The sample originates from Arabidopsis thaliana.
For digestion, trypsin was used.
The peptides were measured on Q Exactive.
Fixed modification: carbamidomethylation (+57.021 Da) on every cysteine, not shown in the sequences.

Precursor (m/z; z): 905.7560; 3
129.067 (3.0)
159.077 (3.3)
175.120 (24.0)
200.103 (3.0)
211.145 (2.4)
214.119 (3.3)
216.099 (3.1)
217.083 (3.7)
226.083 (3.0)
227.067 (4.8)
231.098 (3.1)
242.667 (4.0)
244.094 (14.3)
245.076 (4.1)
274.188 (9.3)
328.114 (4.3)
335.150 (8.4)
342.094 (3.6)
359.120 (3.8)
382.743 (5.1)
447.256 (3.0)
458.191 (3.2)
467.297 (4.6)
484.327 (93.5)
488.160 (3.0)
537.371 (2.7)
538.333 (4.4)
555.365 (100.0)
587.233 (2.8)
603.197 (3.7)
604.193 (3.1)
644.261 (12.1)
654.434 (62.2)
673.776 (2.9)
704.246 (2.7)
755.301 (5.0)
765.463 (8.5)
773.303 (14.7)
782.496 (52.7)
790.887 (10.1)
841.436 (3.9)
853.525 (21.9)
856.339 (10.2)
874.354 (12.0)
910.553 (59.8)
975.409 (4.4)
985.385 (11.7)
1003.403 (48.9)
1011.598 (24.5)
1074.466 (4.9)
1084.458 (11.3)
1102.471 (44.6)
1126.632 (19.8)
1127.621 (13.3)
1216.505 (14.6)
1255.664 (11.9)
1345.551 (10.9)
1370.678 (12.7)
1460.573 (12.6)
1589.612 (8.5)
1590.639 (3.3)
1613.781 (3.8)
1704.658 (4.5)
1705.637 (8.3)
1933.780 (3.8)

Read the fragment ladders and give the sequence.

Converting the precursor at m/z 905.7560 (3+) to neutral mass gives 2714.246 Da.

y series read C-terminus first; origin at water plus a proton (19.018):
y1 175.120: +156.102 = R
y2 274.188: +99.068 = V
y4 484.327: +210.139 = a gap that may be L/I + P (this step gives no order)
y5 555.365: +71.038 = A
y6 654.434: +99.069 = V
y7 782.496: +128.062 = Q
y8 853.525: +71.029 = A
y9 910.553: +57.028 = G
y10 1011.598: +101.045 = T
y11 1126.632: +115.034 = D
y12 1255.664: +129.032 = E
y13 1370.678: +115.014 = D
y15 1613.781: +243.103 = a gap that may be D + K, or D + Q, or E + N, or G + W (this step gives no order)
Subtract the last y ion from the whole peptide (MH+): 1101.47 = an unread stretch

Reading the b ions from the N-terminus, with a proton (1.007) as the start:
b2 244.094: +243.087 = a gap that may be D + Q, or E + N, or G + W (this step gives no order)
b? 644.261: +400.167 = an unread stretch
b? 773.303: +129.042 = E
b? 874.354: +101.051 = T
b? 1003.403: +129.049 = E
b? 1102.471: +99.068 = V
b? 1216.505: +114.034 = N
b? 1345.551: +129.046 = E
b? 1460.573: +115.022 = D
b? 1589.612: +129.039 = E
b? 1704.658: +115.046 = D
b? 1933.780: +229.122 = a gap that may be Q + T (this step gives no order)

Sequence with mass gaps: <gap 243.087><gap 400.167>ETEVNEDEDTGAQVA<gap 210.139>VR.

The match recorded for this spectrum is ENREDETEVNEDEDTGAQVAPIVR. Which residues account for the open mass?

Gap 243.087 -> EN (243.086)
Gap 400.167 -> RED (400.171)
Gap 210.139 -> PI (210.137)
Its calculated mass is 2714.227 Da, and the precursor gives 2714.246.

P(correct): 99%
Identified fragments: internal-GA 129.07, internal-TG 159.08, y1 175.12, internal-AQ 200.10, internal-PI 211.15, internal-VN 214.12, a2 216.10, internal-DT 217.08, b2-18 226.08, b2-17 227.07, internal-ET 231.10, y4(2+) 242.67, b2 244.09, internal-ED 245.08, y2 274.19, internal-NED 359.12, y9-17(2+) 447.26, internal-VNED 458.19, y4-17 467.30, y4 484.33, y5-17 538.33, y5 555.37, b5 644.26, y6 654.43, b6-18 755.30, y7-17 765.46, b6 773.30, y7 782.50, y8 853.53, b7-18 856.34, b7 874.35, y9 910.55, a8 975.41, b8-18 985.39, b8 1003.40, y10 1011.60, b9-18 1084.46, b9 1102.47, y11 1126.63, b10 1216.51, y12 1255.66, b11 1345.55, y13 1370.68, b12 1460.57, b13 1589.61, y15 1613.78, b14 1704.66, b17 1933.78